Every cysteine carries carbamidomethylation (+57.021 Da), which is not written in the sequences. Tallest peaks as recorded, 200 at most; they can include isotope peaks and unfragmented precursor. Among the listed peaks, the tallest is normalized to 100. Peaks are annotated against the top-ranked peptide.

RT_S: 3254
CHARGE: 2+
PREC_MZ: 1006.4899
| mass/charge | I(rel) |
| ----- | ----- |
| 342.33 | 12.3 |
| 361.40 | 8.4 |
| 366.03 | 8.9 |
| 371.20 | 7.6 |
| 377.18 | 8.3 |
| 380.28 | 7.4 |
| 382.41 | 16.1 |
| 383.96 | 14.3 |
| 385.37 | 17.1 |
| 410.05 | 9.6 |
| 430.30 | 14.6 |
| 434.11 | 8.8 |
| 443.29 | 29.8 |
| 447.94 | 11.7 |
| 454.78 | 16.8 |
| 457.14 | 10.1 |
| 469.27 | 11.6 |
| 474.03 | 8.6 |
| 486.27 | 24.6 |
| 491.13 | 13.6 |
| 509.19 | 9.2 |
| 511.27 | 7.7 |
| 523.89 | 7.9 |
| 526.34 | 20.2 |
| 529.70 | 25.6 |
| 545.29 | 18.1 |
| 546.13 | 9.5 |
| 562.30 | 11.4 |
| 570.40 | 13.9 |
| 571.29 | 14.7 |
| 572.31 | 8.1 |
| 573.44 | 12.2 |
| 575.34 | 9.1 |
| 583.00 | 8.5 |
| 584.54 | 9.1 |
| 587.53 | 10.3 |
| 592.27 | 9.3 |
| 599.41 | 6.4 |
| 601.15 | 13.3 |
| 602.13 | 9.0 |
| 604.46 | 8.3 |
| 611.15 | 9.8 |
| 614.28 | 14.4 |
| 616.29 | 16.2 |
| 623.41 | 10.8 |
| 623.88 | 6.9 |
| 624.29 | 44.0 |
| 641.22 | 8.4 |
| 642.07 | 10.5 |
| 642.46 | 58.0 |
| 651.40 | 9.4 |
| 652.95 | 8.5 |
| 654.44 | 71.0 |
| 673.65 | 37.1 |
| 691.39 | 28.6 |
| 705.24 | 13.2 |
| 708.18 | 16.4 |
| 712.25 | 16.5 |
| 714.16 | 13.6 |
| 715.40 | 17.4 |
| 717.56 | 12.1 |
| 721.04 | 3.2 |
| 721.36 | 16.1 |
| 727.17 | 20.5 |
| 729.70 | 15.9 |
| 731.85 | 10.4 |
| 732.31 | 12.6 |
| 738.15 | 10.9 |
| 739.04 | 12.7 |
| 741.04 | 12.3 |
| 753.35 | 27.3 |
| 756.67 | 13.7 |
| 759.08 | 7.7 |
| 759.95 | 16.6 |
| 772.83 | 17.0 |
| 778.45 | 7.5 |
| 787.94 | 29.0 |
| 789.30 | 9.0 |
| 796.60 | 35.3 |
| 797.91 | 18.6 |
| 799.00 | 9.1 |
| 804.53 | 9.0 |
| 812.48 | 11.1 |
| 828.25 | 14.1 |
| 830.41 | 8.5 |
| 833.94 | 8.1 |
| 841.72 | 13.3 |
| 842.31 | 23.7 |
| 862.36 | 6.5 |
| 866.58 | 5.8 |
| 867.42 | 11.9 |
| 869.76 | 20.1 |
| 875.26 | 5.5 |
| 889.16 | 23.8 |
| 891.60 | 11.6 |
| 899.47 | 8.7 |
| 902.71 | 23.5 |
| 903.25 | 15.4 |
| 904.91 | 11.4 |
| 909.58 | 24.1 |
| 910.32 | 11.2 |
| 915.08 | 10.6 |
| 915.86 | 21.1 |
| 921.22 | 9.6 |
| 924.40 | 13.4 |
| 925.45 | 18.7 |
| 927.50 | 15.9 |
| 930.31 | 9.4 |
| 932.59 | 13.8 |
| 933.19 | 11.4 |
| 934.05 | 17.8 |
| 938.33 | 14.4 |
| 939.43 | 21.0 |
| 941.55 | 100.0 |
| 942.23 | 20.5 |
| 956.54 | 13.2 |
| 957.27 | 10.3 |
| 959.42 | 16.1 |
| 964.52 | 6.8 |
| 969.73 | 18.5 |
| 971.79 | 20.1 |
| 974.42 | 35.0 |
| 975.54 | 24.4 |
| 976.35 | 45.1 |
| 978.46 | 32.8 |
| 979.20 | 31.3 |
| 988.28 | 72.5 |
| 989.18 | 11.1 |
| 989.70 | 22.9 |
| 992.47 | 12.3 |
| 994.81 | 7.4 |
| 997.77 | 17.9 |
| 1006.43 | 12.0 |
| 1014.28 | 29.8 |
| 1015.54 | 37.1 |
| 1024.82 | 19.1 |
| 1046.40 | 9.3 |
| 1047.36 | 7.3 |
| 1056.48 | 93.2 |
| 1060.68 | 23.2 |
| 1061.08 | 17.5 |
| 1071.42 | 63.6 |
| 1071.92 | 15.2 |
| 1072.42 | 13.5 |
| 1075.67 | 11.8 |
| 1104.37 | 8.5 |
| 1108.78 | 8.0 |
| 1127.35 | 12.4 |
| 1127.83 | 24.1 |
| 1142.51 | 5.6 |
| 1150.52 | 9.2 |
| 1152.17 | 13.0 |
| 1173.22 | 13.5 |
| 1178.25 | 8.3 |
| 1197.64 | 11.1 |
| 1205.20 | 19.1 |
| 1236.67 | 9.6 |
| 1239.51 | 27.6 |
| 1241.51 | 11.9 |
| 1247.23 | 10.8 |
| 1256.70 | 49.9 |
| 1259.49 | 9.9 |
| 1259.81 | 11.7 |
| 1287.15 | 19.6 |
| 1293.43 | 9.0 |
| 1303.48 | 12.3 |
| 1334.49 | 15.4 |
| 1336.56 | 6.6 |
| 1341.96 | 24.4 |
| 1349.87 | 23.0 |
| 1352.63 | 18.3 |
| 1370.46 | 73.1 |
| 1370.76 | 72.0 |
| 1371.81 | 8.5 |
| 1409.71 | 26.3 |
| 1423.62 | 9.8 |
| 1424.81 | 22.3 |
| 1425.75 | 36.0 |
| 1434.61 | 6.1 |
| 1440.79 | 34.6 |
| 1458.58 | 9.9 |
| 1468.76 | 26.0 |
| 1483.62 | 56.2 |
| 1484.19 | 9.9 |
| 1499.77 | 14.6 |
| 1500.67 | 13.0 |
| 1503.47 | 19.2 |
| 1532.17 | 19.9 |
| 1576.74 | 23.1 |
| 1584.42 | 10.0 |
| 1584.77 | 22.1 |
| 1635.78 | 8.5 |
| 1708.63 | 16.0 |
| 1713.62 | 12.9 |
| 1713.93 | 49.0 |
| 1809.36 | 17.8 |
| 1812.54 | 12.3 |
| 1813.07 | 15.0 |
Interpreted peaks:
377.18: y3 +TEK
491.13: y4 +N
654.44: y5 +Y
753.35: y6 +V
941.55: y8 +ST
1056.48: y9 +D
1256.70: y11 +EA
1370.46: y12 +N
1483.62: y13 +L
1584.77: y14 +T
1713.93: y15 +E
1813.07: y16 +V
642.46: b6
756.67: b7 +N
956.54: b9 +EA
1071.42: b10 +D
1259.81: b12 +ST
1635.78: b15 +VYN
511.27: b5-H2O
997.77: prec-H2O 2+
Call: AKVETLNEADSTVYNTEK
Confidence: high, 99%
Not ruled out: none close
Calculated monoisotopic mass: 2010.9746 Da; Mass error: -4.6 ppm; Matched intensity: 22%; Bonds covered: 12 of 17; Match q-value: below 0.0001; Protein's organism: Prymnesium parvum; Precursor neutral mass: 2010.965 Da; Order not shown by the fragments: A1-K2, E8-A9, S11-T12, T16-K18

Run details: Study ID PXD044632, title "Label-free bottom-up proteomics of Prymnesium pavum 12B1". In terms of species, the sample is from Prymnesium parvum. Sample conditions: strain: 12B1; material: lyophilized cell pellet; extract: tryptic peptides (urea/SDS lysate). Cleavage enzyme: trypsin. Acquisition details: instrument Orbitrap Fusion, fragmentation CID. Fragment tolerance: 0.5 m/z.